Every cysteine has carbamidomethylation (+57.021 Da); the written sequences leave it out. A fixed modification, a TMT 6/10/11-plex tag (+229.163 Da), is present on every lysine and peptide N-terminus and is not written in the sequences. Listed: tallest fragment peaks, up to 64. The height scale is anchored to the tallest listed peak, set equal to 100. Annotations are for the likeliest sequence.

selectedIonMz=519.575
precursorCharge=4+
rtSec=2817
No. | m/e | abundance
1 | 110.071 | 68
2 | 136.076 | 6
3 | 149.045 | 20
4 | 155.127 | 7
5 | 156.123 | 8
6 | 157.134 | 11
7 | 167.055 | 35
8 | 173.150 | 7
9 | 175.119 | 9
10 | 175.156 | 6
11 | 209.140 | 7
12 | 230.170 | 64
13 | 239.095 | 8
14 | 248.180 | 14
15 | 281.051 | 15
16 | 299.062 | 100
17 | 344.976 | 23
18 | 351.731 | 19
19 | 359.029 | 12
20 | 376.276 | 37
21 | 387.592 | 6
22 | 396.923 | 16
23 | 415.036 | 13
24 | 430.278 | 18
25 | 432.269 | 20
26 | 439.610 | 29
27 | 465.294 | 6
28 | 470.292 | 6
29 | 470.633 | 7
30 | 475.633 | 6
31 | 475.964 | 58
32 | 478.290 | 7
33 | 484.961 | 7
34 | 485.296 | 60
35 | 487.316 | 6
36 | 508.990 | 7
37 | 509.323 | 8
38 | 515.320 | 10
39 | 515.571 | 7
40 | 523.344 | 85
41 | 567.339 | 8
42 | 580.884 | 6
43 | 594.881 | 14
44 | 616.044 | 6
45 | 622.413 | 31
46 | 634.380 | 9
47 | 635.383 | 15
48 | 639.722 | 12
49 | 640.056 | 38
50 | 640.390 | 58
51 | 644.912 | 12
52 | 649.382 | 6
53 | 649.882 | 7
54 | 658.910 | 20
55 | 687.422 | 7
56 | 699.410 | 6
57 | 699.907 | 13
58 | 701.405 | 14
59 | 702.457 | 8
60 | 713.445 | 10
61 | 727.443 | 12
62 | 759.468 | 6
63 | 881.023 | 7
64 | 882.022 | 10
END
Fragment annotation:
376.28  y(1) +K
523.34  y(2) +F
622.41  y(3) +V
759.47  y(4) +H
687.42  y(7)²⁺ +KEQ
702.46  b(2) +KD
351.73  b(2)²⁺
594.88  b(4)²⁺ +KE
396.92  b(4)³⁺
658.91  b(5)²⁺ +Q
439.61  b(5)³⁺
727.44  b(6)²⁺ +H
485.30  b(6)³⁺
567.34  b(8)³⁺ +VF
515.32  precursor-NH3⁴⁺
110.07  imm(H)
230.17  whole tag
515.57  precursor-NH3⁴⁺+i
Best hit: KDKEQHVFK
ID confidence: high
Lower-ranked matches: none found
Modified residues: only the fixed ones; Calculated monoisotopic mass: 2074.2710 Da; Share of listed intensity explained: 42%; Bond coverage: 6 of 8; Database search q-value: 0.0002; Organism: Canis lupus; Residues the ladder does not order: K1-D2, K3-E4

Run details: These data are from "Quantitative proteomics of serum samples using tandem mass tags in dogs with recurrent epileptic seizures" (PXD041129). The sample material stems from Canis lupus. Conditions of this sample: material: serum. Proteins were subjected to digestion with trypsin. Which instrument? Q Exactive.